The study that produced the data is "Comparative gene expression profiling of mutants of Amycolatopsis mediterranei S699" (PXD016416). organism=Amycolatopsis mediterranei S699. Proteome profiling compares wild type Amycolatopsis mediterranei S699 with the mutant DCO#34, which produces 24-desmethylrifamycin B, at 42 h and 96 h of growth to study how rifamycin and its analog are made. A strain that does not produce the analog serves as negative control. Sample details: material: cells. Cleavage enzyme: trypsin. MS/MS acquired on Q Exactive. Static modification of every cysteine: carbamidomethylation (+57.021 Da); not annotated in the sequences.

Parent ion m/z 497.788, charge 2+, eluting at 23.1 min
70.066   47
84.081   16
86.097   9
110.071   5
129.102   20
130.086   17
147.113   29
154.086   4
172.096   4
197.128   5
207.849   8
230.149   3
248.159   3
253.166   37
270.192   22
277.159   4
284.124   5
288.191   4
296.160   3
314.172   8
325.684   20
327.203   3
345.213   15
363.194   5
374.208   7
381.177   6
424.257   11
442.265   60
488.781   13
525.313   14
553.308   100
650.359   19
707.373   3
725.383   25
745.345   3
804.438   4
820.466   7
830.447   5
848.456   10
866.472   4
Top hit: LRPGEPPTK
ID confidence: very high
Modifications: none; Molecular formula: C44H75N13O13; Monoisotopic mass: 993.5607 Da; Matched intensity: 92%; Cleavages seen: 5 of 8; Source protein: DNA-directed RNA polymerase subunit beta (rpoB, Q9L637); Observed mass: 993.561 Da
Fragment matches: imm(P) = 70.066, imm(K-NH3) = 84.081, imm(L/I) = 86.097, y1-H2O = 129.102, y1-NH3 = 130.086, y1 = 147.113, y2-H2O = 230.149, y2 = 248.159, b2-NH3 = 253.166, b2 = 270.192, b5++ = 277.159, int(PGE) = 284.124, int(PPT) = 296.160, b6++ = 325.684, y3-H2O = 327.203, y3 = 345.213, y7++ = 363.194, b7++ = 374.208, int(PGEP) = 381.177, y4-H2O = 424.257, y4 = 442.265, precursor-H2O++ = 488.781, a5 = 525.313, b5 = 553.308, b6 = 650.359, y7-H2O = 707.373, y7 = 725.383, a8 = 820.466, b8-H2O = 830.447, b8 = 848.456